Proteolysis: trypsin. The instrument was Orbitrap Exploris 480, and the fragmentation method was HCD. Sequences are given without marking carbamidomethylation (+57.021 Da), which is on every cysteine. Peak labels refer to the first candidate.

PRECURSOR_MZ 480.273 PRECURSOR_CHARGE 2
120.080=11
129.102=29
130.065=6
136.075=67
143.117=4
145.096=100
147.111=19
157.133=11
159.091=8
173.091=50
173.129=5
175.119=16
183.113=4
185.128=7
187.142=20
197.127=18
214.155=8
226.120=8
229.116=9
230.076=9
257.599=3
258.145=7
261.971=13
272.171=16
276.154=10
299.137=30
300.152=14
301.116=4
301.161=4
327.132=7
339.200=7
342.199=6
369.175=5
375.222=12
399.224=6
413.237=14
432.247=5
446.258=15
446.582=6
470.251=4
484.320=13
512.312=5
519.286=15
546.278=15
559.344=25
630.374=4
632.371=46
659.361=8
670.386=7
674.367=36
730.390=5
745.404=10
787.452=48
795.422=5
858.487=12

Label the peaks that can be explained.
* 129.102 = y1-H2O+
* 145.096 = a2+
* 147.111 = y1+
* 173.091 = b2+
* 258.145 = y2-H2O+
* 276.154 = y2+
* 300.152 = internal-ALD
* 342.199 = internal-LDI
* 375.222 = y3+
* 399.224 = internal-DIAV
* 413.237 = internal-ALDI
* 446.258 = y4+
* 559.344 = y5+
* 674.367 = y6+
* 787.452 = y7+
* 795.422 = b8-H2O+
* 858.487 = y8+

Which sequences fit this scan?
{"TALDIAVEK": "99%"}

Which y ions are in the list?
y1, y2, y3, y4, y5, y6, y7 and y8.